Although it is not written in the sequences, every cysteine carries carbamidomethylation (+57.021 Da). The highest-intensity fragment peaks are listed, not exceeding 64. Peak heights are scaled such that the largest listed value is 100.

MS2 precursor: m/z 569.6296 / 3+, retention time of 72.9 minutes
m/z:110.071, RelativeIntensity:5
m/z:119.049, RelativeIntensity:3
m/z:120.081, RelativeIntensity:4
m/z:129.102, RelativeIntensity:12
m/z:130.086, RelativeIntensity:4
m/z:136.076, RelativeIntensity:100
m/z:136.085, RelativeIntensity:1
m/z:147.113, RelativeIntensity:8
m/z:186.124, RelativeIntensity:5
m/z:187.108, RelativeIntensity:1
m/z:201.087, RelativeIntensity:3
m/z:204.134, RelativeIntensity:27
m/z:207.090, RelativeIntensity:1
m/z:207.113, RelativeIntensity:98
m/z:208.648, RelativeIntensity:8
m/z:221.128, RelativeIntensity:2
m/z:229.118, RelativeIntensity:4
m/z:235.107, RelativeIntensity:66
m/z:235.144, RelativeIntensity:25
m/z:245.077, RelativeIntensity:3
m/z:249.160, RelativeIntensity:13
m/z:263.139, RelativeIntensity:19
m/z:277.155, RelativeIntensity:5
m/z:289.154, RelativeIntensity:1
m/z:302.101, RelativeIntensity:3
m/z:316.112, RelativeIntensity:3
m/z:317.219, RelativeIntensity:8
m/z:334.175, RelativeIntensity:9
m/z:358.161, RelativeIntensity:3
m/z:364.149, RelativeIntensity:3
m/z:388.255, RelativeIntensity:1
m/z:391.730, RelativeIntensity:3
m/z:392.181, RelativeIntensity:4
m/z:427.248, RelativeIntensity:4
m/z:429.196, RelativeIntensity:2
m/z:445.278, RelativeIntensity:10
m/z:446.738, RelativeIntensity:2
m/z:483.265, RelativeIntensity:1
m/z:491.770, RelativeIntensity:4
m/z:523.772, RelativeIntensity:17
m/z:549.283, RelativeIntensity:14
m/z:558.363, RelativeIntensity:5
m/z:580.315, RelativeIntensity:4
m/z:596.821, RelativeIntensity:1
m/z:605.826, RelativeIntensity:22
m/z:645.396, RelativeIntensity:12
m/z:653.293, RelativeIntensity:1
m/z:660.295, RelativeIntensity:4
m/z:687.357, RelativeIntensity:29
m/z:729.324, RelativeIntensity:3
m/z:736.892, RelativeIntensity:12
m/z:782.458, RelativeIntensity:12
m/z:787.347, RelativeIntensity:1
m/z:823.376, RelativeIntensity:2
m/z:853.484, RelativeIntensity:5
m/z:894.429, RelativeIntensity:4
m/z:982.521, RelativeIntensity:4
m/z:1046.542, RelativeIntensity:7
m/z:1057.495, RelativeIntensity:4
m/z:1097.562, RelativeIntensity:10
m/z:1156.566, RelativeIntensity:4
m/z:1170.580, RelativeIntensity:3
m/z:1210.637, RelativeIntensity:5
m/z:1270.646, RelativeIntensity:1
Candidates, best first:
#1 AYVYLDEAHSIGAIGK | 99%
Modified residues: none | Monoisotopic mass: 1705.8675 Da | Precursor mass error: -0.3 ppm | Intensity explained: 87% | Bonds covered: 14 of 15 | Residues whose order the peaks leave open: A1-Y2
Labelled peaks:
y1 +K: 147.113
y2 +G: 204.134
y3 +I: 317.219
y4 +A: 388.255
y5 +G: 445.278
y6 +I: 558.363
y7 +S: 645.396
y8 +H: 782.458
y8(2+): 391.730
y9 +A: 853.484
y9(2+): 427.248
y10 +E: 982.521
y10(2+): 491.770
y11 +D: 1097.562
y11(2+): 549.283
y12 +L: 1210.637
y12(2+): 605.826
y13(2+) +Y: 687.357
y14(2+) +V: 736.892
b2 +AY: 235.107
b3 +V: 334.175
y1-18: 129.102
y1-17: 130.086
y2-18: 186.124
y2-17: 187.108
y12-18(2+): 596.821
a2: 207.113
internal EA: 201.087
internal LD: 229.118
internal YV-28: 235.144
internal DE: 245.077
internal YL-28: 249.160
internal YV: 263.139
internal YL: 277.155
internal DEA: 316.112
internal LDE: 358.161
internal YLD: 392.181
internal LDEA: 429.196
imm(H): 110.071
imm(Y): 136.076

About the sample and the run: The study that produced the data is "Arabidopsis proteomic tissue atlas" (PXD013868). Material from Arabidopsis thaliana was analysed. Proteolysis was carried out with trypsin. The spectra come from Q Exactive HF, and fragmentation was by HCD.